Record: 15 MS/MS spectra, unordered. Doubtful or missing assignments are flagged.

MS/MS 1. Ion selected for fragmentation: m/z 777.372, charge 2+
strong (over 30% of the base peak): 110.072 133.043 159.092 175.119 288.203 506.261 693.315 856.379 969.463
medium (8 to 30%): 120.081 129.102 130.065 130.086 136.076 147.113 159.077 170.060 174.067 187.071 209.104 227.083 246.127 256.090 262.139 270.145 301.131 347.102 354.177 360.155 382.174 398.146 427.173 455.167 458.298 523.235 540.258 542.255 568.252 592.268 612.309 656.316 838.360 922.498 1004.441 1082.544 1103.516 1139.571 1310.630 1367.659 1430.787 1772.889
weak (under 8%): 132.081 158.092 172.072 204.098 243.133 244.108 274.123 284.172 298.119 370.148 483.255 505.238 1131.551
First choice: WGGNGLIYTSSQDR (0.99)
Monoisotopic mass: 1552.7270 Da
Intensity explained: 45%
Residues whose order the peaks leave open: S11-D13
What each peak is: y7 (856.379), y8 (969.463), y1 (175.119), immonium W (159.092), y6 (693.315), y13 (1367.659), b5-NH3 (455.167), y5 (592.268), immonium Y (136.076), y9 (1082.544), y10 (1139.571), b6-NH3 (568.252), b4-NH3 (398.146), y7-H2O (838.360), y12 (1310.630), b3 (301.131), b2 (244.108), int(GN) (172.072), y1-NH3 (158.092), y4 (505.238)

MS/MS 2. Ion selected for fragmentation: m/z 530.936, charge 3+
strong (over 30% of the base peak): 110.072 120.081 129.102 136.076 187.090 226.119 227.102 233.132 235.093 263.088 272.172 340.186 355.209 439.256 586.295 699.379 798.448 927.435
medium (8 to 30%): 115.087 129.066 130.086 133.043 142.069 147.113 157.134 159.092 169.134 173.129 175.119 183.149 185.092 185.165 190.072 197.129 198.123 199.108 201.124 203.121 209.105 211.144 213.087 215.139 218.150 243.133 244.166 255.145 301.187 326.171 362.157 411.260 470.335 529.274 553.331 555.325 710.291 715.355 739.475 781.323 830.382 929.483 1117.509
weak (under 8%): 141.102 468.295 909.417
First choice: VPELPQPDC[+57.0215]SLHAK (0.99)
Monoisotopic mass: 1589.7872 Da
Intensity explained: 30%
Residues whose order the peaks leave open: V1-P2, P5-Q6
What each peak is: int(PEL) (340.186), y8 (927.435), immonium H (110.072), y1-H2O (129.102), b4 (439.256), y3 (355.209), a2 (169.134), y1 (147.113), b3 (326.171), y6 (715.355), b2 (197.129), y1-NH3 (130.086), y7 (830.382), y2-NH3 (201.124), a4 (411.260), int(PDC[+57.0215]SLH) (710.291), y2 (218.150), y5 (555.325), immonium C(cam) (133.043), y4 (468.295), y8-H2O (909.417)

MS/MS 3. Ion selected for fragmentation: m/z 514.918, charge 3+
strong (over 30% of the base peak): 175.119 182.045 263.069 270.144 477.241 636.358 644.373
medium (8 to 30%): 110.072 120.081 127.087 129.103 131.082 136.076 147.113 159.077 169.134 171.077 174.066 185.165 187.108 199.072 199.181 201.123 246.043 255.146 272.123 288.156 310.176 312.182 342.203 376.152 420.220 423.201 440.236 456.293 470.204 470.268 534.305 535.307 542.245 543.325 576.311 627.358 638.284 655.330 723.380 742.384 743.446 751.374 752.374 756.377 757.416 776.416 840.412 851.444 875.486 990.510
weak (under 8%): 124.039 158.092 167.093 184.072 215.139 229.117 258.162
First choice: DM[+15.9949]LIDVGM[+15.9949]PVQHR (0.99)
Monoisotopic mass: 1541.7330 Da
Intensity explained: 30%
Residues whose order the peaks leave open: D1-M2, I4-V6, G7-M8, P9-V10, Q11-H12
What each peak is: y5 (636.358), y1 (175.119), b2 (263.069), y7-CH4SO (776.416), y3 (440.236), y9-CH4SO (990.510), y8-CH4SO (875.486), int(DVG) (272.123), b3 (376.152), immonium H (110.072), int(LID) (342.203), b2-CH4SO (199.072), y7 (840.412), y1-NH3 (158.092)

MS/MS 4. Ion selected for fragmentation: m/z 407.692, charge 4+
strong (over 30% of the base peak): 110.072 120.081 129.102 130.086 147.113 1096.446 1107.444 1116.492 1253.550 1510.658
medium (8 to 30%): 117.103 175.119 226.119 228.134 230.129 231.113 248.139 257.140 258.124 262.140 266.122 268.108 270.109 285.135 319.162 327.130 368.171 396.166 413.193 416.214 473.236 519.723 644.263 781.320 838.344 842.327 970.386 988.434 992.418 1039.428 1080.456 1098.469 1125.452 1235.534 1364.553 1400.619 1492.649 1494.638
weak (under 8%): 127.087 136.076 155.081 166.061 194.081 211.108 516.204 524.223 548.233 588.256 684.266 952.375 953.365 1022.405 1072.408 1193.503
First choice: VQFHQERDDGPGDK (0.99)
Monoisotopic mass: 1626.7386 Da
Intensity explained: 58%
Organism: Spodoptera frugiperda
Residues whose order the peaks leave open: V1-Q2, E6-D9
What each peak is: immonium H (110.072), y11 (1253.550), y13-H2O (1510.658), y1-H2O (129.102), y1-NH3 (130.086), y1 (147.113), y10 (1116.492), immonium F (120.081), y5 (473.236), int(FH) (285.135), y2 (262.140), int(QFH) (413.193), y9 (988.434), int(DGP) (270.109), y3 (319.162), int(DGPG) (327.130), y4 (416.214), int(FH-CO) (257.140), b2 (228.134), y12 (1400.619), y11-H2O (1235.534), int(GP-CO) (127.087), b2-NH3 (211.108), int(GP) (155.081), int(ERDD) (516.204)

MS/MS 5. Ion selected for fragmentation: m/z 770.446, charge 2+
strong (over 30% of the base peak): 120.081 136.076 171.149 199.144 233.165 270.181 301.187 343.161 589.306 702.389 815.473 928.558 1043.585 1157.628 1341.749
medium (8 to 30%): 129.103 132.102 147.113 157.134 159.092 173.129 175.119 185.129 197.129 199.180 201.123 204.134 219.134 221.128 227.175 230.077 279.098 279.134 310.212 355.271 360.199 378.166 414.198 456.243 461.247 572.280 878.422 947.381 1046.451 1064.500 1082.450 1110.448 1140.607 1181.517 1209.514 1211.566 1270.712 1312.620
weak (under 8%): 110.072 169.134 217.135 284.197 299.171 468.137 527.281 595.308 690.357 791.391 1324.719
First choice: VVALNDLILQTGQR (0.99)
Monoisotopic mass: 1538.8780 Da
Intensity explained: 62%
Residues whose order the peaks leave open: G12-Q13
What each peak is: b2 (199.144), y6 (702.389), b3 (270.181), a2 (171.149), y10 (1157.628), y7 (815.473), y8 (928.558), y12 (1341.749), y9 (1043.585), y5 (589.306), int(LND) (343.161), y4 (461.247), y11 (1270.712), y1 (175.119), int(AL-CO) (157.134), int(LI-CO) (199.180), int(AL) (185.129), int(ALND) (414.198), y3 (360.199), int(LI) (227.175), y10-NH3 (1140.607), int(LNDL) (456.243), int(ND) (230.077), y5-NH3 (572.280), b6-NH3 (595.308), int(VAL) (284.197), int(ALN) (299.171), y12-NH3 (1324.719)

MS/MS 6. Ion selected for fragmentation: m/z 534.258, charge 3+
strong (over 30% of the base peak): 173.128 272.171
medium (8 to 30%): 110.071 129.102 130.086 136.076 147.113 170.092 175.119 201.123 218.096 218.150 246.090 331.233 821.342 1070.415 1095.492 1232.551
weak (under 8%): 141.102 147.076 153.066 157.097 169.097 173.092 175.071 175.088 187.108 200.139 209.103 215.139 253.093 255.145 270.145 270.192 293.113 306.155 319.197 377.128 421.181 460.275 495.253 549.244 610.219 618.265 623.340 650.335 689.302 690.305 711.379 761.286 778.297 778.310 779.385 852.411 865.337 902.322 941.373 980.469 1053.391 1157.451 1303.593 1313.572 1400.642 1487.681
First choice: ISPAHDQNDYEIAK (0.99)
Monoisotopic mass: 1599.7529 Da
Intensity explained: 46%
Residues whose order the peaks leave open: N8-D9
What each peak is: a2 (173.128), y1-H2O (129.102), immonium H (110.071), y1 (147.113), y2 (218.150), immonium Y (136.076), b2 (201.123), y10 (1232.551), y1-NH3 (130.086), y3 (331.233), y9 (1095.492), y5 (623.340), y12 (1400.642), int(PAHD) (421.181), y2-H2O (200.139), int(PAH) (306.155), y4 (460.275), y7 (852.411), y11 (1303.593), int(PAHDQ) (549.244), y8 (980.469), y13 (1487.681)

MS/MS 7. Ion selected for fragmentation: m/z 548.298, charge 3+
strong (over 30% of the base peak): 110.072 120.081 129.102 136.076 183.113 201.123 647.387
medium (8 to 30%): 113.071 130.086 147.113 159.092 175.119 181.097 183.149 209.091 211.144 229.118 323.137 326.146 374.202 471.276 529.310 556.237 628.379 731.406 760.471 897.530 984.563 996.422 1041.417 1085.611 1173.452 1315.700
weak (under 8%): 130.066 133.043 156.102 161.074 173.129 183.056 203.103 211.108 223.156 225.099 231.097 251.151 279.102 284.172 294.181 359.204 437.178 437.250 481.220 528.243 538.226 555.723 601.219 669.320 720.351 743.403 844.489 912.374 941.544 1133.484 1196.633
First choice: EVVTETSHIPLYVR (0.99)
Monoisotopic mass: 1641.8726 Da
Intensity explained: 50%
Residues whose order the peaks leave open: E1-V2, T4-E5, P10-L11, Y12-V13
What each peak is: y5 (647.387), a2 (201.123), immonium H (110.072), immonium Y (136.076), int(IP-CO) (183.149), y1 (175.119), b2 (229.118), y6 (760.471), y7 (897.530), y11 (1315.700), y9 (1085.611), int(IP) (211.144), int(TSH) (326.146), y8 (984.563), int(TE) (231.097), int(SH) (225.099), int(TE-CO) (203.103), int(HI) (251.151), b2-H2O (211.108), int(HI-CO) (223.156), y3 (437.250), y10-H2O (1196.633)

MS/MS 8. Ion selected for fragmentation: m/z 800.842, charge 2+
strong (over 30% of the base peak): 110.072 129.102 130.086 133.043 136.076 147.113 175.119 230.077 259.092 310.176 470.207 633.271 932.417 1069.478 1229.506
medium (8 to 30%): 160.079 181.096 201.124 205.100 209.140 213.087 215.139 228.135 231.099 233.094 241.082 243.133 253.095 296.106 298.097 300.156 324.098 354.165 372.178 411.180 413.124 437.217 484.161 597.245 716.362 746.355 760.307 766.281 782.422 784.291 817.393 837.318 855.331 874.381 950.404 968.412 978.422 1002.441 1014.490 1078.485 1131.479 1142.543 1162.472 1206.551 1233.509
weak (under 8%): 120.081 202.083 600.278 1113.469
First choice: EEIC[+57.0215]HDALYC[+57.0215]YK (0.99)
Monoisotopic mass: 1599.6698 Da
Intensity explained: 73%
Residues whose order the peaks leave open: none
What each peak is: immonium Y (136.076), b2 (259.092), y8 (1069.478), immonium H (110.072), y1-H2O (129.102), y2 (310.176), immonium C(cam) (133.043), y1 (147.113), y3 (470.207), y9 (1229.506), y7 (932.417), y1-NH3 (130.086), y4 (633.271), b8 (968.412), b7 (855.331), y6 (817.393), a2 (231.099), b7-H2O (837.318), b2-H2O (241.082), b8-H2O (950.404), b6-H2O (766.281), int(C[+57.0215]H) (298.097), b6 (784.291), int(HDAL) (437.217), y5 (746.355), int(HD) (253.095), int(C[+57.0215]HD) (413.124), int(EI) (243.133), b9 (1131.479), int(C[+57.0215]HDA) (484.161), int(EI-CO) (215.139), b3 (372.178), b3-H2O (354.165), int(DAL) (300.156), int(IC[+57.0215]H) (411.180), b9-H2O (1113.469)

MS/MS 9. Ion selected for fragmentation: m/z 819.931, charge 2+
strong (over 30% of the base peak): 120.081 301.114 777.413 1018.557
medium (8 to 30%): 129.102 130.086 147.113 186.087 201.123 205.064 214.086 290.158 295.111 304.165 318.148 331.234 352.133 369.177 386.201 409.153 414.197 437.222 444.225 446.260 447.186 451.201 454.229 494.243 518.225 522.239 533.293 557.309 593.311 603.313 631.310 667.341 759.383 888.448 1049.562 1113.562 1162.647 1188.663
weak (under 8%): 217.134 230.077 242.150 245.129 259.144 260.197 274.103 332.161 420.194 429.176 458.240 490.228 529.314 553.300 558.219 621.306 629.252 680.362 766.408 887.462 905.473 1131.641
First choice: VGFM[+15.9949]GILQPFSDAIK (0.99)
Monoisotopic mass: 1637.8487 Da
Intensity explained: 65%
Residues whose order the peaks leave open: V1-F3
What each peak is: y7 (777.413), immonium F (120.081), y9 (1018.557), y8-NH3 (888.448), b3 (304.165), int(PFSDA) (518.225), y11 (1188.663), int(M[+15.9949]GI) (318.148), y1 (147.113), int(PFSD) (447.186), y5 (533.293), int(PFSDAI) (631.310), int(GFM[+15.9949]) (352.133), y3 (331.234), a6 (593.311), a2 (129.102), int(M[+15.9949]G) (205.064), int(FM[+15.9949]) (295.111), b6-CH4SO (557.309), int(GFM[+15.9949]G) (409.153), y1-NH3 (130.086), b5-CH4SO (444.225), b4 (451.201), y4 (446.260), y2 (260.197), y8 (905.473), y8-H2O (887.462), b6 (621.306), int(PFS) (332.161), int(LQ) (242.150), int(PF) (245.129), y6 (680.362), int(SDA) (274.103), y10 (1131.641), int(PF-CO) (217.134)

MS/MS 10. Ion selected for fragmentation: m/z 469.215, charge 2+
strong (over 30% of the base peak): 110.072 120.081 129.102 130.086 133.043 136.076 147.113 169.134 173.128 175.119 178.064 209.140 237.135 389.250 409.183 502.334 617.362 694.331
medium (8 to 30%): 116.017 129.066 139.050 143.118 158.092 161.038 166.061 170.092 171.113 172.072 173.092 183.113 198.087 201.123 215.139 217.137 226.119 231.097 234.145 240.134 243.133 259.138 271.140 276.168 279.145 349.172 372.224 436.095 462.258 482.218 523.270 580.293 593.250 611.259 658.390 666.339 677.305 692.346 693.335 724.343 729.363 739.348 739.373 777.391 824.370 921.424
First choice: C[+57.0215]C[+57.0215]DLLTR (0.50) / C[+57.0215]C[+57.0215]DLITR (0.50)
What each peak is for the first candidate: y1 (175.119), y5 (617.362), a1 (133.043), y4 (502.334), y3 (389.250), y6 (777.391), y2 (276.168), y3-NH3 (372.224), y2-NH3 (259.138), y1-NH3 (158.092), b3 (436.095)

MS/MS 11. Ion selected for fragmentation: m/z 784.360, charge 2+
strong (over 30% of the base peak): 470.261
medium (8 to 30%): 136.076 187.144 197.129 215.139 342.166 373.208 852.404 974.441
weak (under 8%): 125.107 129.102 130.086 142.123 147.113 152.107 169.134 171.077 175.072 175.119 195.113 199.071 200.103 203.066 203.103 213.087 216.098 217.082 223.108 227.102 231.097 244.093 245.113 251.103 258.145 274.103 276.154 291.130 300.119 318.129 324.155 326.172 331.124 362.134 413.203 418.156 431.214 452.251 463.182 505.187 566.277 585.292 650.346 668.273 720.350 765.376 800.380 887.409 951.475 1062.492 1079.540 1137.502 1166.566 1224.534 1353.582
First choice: SDAQSQVSDSSTLSR (0.90)
Monoisotopic mass: 1566.7122 Da
Intensity explained: 12%
Organism: Spodoptera frugiperda
Residues whose order the peaks leave open: S1-D2, S10-S14
What each peak is: y8 (852.404), y11 (1166.566), y9 (951.475), y6 (650.346), y1 (175.119), b2 (203.066), b3 (274.103), y7 (765.376), y10 (1079.540), a2 (175.072)

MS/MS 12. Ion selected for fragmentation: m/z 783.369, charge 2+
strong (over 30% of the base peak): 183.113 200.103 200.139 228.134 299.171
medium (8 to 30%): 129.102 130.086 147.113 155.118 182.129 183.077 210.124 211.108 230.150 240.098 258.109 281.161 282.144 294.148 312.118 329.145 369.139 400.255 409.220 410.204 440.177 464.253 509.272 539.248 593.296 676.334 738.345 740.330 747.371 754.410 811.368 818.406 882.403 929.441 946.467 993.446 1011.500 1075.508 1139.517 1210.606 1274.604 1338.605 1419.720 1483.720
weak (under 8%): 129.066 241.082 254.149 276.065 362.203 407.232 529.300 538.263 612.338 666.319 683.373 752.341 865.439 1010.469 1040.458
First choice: QVAQEQAAM[+15.9949]EGLM[+15.9949]K (0.99)
Monoisotopic mass: 1564.7225 Da
Intensity explained: 72%
Residues whose order the peaks leave open: Q1-V2
What each peak is: a2 (200.139), int(AQ) (200.103), b3 (299.171), b2 (228.134), y2 (294.148), y8-CH4SO (818.406), b3-NH3 (282.144), y12-CH4SO (1274.604), y7-CH4SO (747.371), y8 (882.403), y4 (464.253), b2-H2O (210.124), y10-CH4SO (1075.508), y7 (811.368), int(QE) (258.109), y1 (147.113), y5 (593.296), y6-CH4SO (676.334), y9-CH4SO (946.467), b3-H2O (281.161), y1-H2O (129.102), y4-CH4SO (400.255), int(AQE) (329.145), b4-NH3 (410.204), b5-NH3 (539.248), y10 (1139.517), y2-CH4SO (230.150), y6 (740.330), b2-NH3 (211.108), b4-H2O (409.220), y9-NH3 (993.446), y1-NH3 (130.086), y12 (1338.605), int(QE-H2O) (240.098), b7-NH3 (738.345), y5-CH4SO (529.300), b6-H2O (666.319), b5-H2O (538.263), y3 (407.232), y9 (1010.469)

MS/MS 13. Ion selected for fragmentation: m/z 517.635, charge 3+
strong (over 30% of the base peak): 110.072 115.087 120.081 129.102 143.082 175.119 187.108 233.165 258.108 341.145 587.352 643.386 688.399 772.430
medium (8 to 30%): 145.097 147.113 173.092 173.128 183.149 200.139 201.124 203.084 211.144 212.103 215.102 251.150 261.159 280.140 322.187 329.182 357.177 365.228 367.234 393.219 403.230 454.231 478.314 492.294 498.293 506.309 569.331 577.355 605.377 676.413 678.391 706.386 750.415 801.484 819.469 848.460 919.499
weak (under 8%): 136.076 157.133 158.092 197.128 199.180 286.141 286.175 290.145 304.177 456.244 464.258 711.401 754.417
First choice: AKPIPNEITALLDR (0.99)
Monoisotopic mass: 1549.8828 Da
Intensity explained: 18%
Residues whose order the peaks leave open: A1-K2, P3-E7, A10-L11
What each peak is: y6 (688.399), y1 (175.119), y5 (587.352), y3 (403.230), b7 (750.415), b2 (200.139), y7 (801.484), b4-NH3 2+ (197.128), y1-NH3 (158.092), y2 (290.145)

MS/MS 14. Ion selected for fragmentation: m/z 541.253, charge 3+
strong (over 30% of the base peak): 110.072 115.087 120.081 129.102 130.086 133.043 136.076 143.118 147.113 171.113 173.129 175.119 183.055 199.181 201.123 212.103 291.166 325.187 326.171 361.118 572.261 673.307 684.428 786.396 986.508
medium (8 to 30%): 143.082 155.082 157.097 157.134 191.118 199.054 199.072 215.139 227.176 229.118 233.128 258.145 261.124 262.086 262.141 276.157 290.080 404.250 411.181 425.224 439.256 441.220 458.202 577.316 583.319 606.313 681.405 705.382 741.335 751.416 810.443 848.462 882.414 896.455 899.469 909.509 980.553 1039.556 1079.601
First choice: C[+57.0215]EAFQSLLTMHER (0.99)
Monoisotopic mass: 1620.7388 Da
Intensity explained: 28%
Residues whose order the peaks leave open: C1-E2, F4-Q5, H11-E12
What each peak is: immonium F (120.081), immonium H (110.072), y5 (673.307), y6 (786.396), y1 (175.119), a1 (133.043), y8 (986.508), y4 (572.261), b3 (361.118), a2 (262.086), b2 (290.080), y3 (441.220), y7 (899.469)

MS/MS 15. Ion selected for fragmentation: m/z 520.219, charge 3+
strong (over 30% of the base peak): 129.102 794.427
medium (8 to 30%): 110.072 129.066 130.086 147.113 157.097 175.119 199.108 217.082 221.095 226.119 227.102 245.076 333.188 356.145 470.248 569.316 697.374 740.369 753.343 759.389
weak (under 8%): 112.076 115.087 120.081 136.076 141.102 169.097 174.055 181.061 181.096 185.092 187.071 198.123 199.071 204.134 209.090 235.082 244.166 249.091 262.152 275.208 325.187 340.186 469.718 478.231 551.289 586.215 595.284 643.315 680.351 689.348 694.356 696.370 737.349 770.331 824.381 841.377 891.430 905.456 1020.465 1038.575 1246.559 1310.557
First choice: M[+15.9949]TPEEMASDEM[+15.9949]KK (0.90)
Monoisotopic mass: 1557.6361 Da
Intensity explained: 19%
Residues whose order the peaks leave open: M1-T2, P3-M6, S8-D9, E10-M11
What each peak is: y1-H2O (129.102), y1 (147.113), a2 (221.095), y1-NH3 (130.086), y6 (753.343), b2 (249.091), y11 (1310.557), y7 (824.381), y6-CH4SO (689.348), y2 (275.208), b2-CH4SO (185.092), b5-H2O (586.215), y9-CH4SO (1020.465), y11-CH4SO (1246.559), y4 (551.289), y8-CH4SO (891.430)

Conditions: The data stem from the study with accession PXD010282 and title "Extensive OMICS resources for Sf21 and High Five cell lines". Species listed for the study: Spodoptera frugiperda and Trichoplusia ni. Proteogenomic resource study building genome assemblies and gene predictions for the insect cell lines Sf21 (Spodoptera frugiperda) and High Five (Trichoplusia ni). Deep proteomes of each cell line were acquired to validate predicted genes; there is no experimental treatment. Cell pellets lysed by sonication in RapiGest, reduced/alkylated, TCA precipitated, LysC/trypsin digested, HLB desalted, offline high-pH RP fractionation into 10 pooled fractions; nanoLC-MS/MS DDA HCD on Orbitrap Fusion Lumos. The protease used was trypsin. Where isotope peaks gave a fragment's charge, it was converted to its singly charged m/z.